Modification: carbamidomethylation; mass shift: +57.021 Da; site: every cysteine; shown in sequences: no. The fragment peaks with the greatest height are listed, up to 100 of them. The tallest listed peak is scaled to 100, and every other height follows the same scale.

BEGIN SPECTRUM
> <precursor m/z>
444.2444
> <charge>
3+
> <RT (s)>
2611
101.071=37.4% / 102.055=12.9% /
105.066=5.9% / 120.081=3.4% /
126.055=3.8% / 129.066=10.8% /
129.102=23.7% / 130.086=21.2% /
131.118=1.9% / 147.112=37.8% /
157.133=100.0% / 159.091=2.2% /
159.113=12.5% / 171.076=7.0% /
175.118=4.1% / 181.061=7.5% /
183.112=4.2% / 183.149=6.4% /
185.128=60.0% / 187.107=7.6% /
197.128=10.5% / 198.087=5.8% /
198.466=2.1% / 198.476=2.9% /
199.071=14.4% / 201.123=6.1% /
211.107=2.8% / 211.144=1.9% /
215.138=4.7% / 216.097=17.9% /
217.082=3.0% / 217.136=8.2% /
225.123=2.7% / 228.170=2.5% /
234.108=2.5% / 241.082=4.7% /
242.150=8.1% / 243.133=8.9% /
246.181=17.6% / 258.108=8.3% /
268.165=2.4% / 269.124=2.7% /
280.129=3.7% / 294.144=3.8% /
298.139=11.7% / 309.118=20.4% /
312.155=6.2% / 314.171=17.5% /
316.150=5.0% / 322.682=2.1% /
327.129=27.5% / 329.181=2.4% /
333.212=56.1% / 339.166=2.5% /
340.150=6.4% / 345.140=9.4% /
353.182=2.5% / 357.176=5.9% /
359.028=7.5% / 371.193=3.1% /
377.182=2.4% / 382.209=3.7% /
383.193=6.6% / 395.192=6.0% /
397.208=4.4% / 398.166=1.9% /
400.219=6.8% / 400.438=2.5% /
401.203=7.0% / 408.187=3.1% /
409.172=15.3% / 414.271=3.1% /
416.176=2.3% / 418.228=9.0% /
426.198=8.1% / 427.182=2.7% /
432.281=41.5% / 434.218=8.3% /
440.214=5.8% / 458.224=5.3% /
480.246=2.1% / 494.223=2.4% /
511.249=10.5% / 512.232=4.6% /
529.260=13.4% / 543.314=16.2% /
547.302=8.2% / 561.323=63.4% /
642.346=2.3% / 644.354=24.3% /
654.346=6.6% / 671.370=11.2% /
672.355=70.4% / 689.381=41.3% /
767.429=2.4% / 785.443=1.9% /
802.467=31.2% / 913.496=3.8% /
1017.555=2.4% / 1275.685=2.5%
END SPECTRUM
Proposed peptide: ALESQLQEVSVK - very strong, 99%
Formula: C57H99N15O21
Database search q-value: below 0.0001
Residues whose order the peaks leave open: A1-L2
Assigned peaks: 147.112 -> y1, 246.181 -> y2, 333.212 -> y3, 432.281 -> y4, 561.323 -> y5, 689.381 -> y6, 802.467 -> y7, 1017.555 -> y9, 185.128 -> b2, 314.171 -> b3, 401.203 -> b4, 529.260 -> b5, 642.346 -> b6, 129.102 -> y1-H2O, 130.086 -> y1-NH3, 228.170 -> y2-H2O, 414.271 -> y4-H2O, 543.314 -> y5-H2O, 671.370 -> y6-H2O, 672.355 -> y6-NH3, 785.443 -> y7-NH3, 913.496 -> y8-NH3, 383.193 -> b4-H2O, 511.249 -> b5-H2O, 512.232 -> b5-NH3, 157.133 -> a2, 159.113 -> int VS-CO, 187.107 -> int VS, 198.087 -> int SQ-H2O, 199.071 -> int ES-H2O, 215.138 -> int LE-CO, 216.097 -> int SQ, 217.082 -> int ES, 225.123 -> int LE-H2O, 242.150 -> int QL, 243.133 -> int LE, 258.108 -> int QE, 298.139 -> int EVS-H2O, 316.150 -> int EVS, 327.129 -> int ESQ-H2O, 329.181 -> int SQL, 339.166 -> int QEV-H2O, 345.140 -> int ESQ, 353.182 -> int LQE-H2O, 357.176 -> int QEV, 371.193 -> int LQE, 458.224 -> int LESQ, 101.071 -> immonium Q, 102.055 -> immonium E

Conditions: The sample was prepared from Schistosoma mansoni. Conditions of this sample: material: esophageal fragment of adult worm; time: adult, 45 days after mouse infection. Proteolysis was carried out with trypsin. The measurements were made on Q Exactive HF.